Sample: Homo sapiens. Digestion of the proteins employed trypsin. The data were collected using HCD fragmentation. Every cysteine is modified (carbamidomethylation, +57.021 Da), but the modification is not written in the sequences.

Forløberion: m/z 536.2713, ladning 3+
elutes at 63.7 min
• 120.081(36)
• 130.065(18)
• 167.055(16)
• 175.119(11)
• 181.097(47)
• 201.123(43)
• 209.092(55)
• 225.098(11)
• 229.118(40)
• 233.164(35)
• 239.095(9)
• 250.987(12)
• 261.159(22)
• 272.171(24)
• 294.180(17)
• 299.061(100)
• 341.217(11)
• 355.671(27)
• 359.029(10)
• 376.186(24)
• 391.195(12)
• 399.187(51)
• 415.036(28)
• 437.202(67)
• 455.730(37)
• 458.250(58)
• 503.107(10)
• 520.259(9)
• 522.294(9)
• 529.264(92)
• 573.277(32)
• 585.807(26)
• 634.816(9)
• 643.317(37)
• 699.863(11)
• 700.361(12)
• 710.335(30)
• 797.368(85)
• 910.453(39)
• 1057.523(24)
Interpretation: [Gln->pyro-Glu]-QPIDIFLSHDWPR, 99%
Modifications: cyclisation to pyroglutamate on the N-terminus
Molecular formula: C76H107N19O20
Calculated mass: 1605.7940 Da
Intensity explained: 81%
Backbone bonds with an ion: 11 of 12
Protein: Lariat debranching enzyme (DBR1, Q9UK59)
Location: 166-178
Taxon: Homo sapiens
Residues the ladder does not order: Q1-P2
Assigned peaks: y1 (175.119) | y2 (272.171) | y3 (458.250) | y4 (573.277) | y5 (710.335) | y5(2+) (355.671) | y6 (797.368) | y6(2+) (399.187) | y7 (910.453) | y7(2+) (455.730) | y8 (1057.523) | y8(2+) (529.264) | y9(2+) (585.807) | y10(2+) (643.317) | y11(2+) (699.863) | b2 (209.092) | b4 (437.202) | y8-H2O(2+) (520.259) | a2 (181.097) | a3 (294.180) | int(LS) (201.123) | int(SH) (225.098) | int(ID) (229.118) | int(IF-CO) (233.164) | int(IF) (261.159) | int(DIF) (376.186) | Imm-F (120.081) | y11(2+) 13C (700.361)